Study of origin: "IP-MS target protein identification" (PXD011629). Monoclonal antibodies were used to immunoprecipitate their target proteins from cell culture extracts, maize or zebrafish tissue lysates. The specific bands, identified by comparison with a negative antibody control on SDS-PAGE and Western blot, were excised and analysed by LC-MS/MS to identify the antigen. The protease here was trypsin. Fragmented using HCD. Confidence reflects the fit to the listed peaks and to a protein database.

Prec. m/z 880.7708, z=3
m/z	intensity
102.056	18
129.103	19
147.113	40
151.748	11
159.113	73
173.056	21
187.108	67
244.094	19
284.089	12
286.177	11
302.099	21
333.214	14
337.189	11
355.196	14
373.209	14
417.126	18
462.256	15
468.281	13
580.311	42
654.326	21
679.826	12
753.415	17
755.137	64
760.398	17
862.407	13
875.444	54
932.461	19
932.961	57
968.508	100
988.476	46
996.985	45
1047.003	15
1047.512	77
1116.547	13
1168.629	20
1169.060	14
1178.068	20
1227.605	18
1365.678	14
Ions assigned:
ion	m/z
y1 +K	147.113
y3 +SV	333.214
y4 +E	462.256
y6 +YK	753.415
y8 +SQ	968.508
y10 +SI	1168.629
y20²⁺	1178.068
y21²⁺ +V	1227.605
b2 +SV	187.108
b3 +V	286.177
b4 +S	373.209
b12²⁺	679.826
y1-H2O	129.103
y20-H2O²⁺	1169.060
b4-H2O	355.196
b5-H2O	468.281
a2	159.113
int NE	244.094
immonium E	102.056
Hits:
- SVVSLKNEEENENSISQYKESVK	0.90
Formula: C111H182N30O44; Error: -0.8 ppm; Matched intensity: 46%; Bond coverage: 10 of 22; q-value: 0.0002; From protein: Small ribosomal subunit protein mS35 (MRPS35, P82673); Taxon: Homo sapiens; Precursor neutral mass: 2639.291 Da